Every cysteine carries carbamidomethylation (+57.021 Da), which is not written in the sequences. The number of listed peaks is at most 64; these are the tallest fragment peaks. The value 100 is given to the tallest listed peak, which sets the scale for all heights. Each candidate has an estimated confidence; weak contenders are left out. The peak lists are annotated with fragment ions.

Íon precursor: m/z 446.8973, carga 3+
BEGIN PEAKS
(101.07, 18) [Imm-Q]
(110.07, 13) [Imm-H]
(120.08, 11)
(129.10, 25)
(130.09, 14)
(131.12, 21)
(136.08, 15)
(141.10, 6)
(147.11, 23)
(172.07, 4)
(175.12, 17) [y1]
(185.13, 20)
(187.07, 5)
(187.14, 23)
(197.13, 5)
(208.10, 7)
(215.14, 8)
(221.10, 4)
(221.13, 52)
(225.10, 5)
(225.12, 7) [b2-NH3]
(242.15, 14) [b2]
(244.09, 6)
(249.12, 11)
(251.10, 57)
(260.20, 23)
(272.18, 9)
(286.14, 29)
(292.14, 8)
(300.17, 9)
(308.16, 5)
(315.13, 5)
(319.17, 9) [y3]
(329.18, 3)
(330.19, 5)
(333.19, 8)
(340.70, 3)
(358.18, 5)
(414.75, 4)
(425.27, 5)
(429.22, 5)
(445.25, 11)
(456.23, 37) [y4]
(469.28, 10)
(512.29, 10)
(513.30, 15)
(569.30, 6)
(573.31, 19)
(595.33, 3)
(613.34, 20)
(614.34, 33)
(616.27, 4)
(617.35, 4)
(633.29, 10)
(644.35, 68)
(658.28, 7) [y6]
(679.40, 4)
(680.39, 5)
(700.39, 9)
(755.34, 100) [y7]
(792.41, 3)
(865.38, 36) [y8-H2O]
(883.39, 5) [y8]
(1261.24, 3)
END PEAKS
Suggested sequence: LQTLQPSDHGSR (firm, 99%)
Molecular formula: C55H91N19O20 | Share of listed intensity explained: 28% | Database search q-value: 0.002 | Neutral mass: 1337.670 Da

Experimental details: Digestion enzyme: trypsin. Instrument = Orbitrap Fusion Lumos.